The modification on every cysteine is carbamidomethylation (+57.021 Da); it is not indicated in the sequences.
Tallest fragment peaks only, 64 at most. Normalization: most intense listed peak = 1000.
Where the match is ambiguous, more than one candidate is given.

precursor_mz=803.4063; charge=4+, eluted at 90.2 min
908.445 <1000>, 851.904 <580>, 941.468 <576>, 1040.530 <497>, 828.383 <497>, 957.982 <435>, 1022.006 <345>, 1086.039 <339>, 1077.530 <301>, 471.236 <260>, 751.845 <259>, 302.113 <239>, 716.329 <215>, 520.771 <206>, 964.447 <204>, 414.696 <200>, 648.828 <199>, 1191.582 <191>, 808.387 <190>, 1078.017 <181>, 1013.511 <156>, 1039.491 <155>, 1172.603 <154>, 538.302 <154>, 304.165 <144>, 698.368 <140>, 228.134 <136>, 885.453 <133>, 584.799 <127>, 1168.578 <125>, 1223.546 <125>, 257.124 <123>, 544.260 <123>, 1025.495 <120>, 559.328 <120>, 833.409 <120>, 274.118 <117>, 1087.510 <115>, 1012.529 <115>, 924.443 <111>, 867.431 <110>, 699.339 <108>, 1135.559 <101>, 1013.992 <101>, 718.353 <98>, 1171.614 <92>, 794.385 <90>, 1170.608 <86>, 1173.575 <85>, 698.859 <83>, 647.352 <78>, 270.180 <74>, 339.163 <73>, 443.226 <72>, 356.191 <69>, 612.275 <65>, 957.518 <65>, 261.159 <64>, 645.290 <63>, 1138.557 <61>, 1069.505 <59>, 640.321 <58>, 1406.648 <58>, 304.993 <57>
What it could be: {"RPSETQELVQQVLSLATQDSDNPDLRDR": "almost certain"}
PTMs: none
Calculated monoisotopic mass: 3209.5913 Da
Error: +1.5 ppm
Share of listed intensity explained: 70%
Bonds covered: 15 of 27
Measured neutral mass: 3209.596 Da
What each peak is:
m/z 228.134: int(VQ)
m/z 257.124: int(QQ)
m/z 356.191: int(VQQ)
m/z 414.696: b7^2
m/z 443.226: y7^2
m/z 471.236: b8^2
m/z 520.771: b9^2
m/z 544.260: y9^2
m/z 559.328: y4
m/z 584.799: b10^2
m/z 640.321: b11-NH3^2
m/z 648.828: b11^2
m/z 698.368: b12^2
m/z 699.339: b6
m/z 716.329: y12^2
m/z 718.353: y25^4
m/z 751.845: y13^2
m/z 808.387: y14^2
m/z 828.383: b7
m/z 851.904: y15^2
m/z 867.431: y7-H2O
m/z 885.453: y7
m/z 908.445: y16^2
m/z 924.443: b8-NH3
m/z 941.468: b8
m/z 957.982: y17^2
m/z 1022.006: y18^2
m/z 1040.530: b9
m/z 1069.505: y9-H2O
m/z 1077.530: y19-NH3^2
m/z 1086.039: y19^2
m/z 1087.510: y9
m/z 1135.559: y20^2
m/z 1168.578: b10

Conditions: For digestion, trypsin was used. MS/MS on Q Exactive HF-X, fragmentation by HCD.